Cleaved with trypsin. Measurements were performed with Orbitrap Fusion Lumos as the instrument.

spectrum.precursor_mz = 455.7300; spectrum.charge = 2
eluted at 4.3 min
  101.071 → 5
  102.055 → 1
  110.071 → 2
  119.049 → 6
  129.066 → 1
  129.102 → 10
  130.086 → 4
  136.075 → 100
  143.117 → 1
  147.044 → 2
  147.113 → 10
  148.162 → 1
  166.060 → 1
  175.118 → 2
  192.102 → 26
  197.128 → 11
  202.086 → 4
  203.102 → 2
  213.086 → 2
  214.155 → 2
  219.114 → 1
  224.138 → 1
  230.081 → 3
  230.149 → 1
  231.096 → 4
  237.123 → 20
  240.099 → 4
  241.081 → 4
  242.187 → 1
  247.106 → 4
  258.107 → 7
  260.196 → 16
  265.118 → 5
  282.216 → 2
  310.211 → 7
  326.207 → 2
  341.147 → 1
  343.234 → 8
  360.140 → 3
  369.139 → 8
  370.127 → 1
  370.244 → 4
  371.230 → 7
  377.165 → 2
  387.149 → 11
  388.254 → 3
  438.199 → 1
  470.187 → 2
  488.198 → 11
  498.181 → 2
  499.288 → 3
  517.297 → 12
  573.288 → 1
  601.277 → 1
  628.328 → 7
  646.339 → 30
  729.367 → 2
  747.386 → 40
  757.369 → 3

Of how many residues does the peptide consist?
It contains 7 residues.

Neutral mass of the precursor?
Take the m/z, subtract 1.00728, multiply what remains by 2, and you get 909.445 Da.

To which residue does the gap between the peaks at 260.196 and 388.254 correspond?
The difference is 128.058, which corresponds to glutamine (Q), residue mass 128.059.

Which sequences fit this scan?
YTEEQIK - firm, 99%

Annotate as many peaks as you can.
Imm-Q 101.071; Imm-E 102.055; y1-H2O 129.102; y1-NH3 130.086; Imm-Y 136.075; y1 147.113; TE-CO internal 203.102; TE-H2O internal 213.086; TE internal 231.096; a2 237.123; EQ-H2O internal 240.099; y2-H2O 242.187; b2-H2O 247.106; EQ internal 258.107; y2 260.196; b2 265.118; TEE internal 360.140; EEQ-H2O internal 369.139; y3-H2O 370.244; y3-NH3 371.230; EEQ internal 387.149; y3 388.254; TEEQ internal 488.198; y4-H2O 499.288; y4 517.297; y5-H2O 628.328; y5 646.339; y6 747.386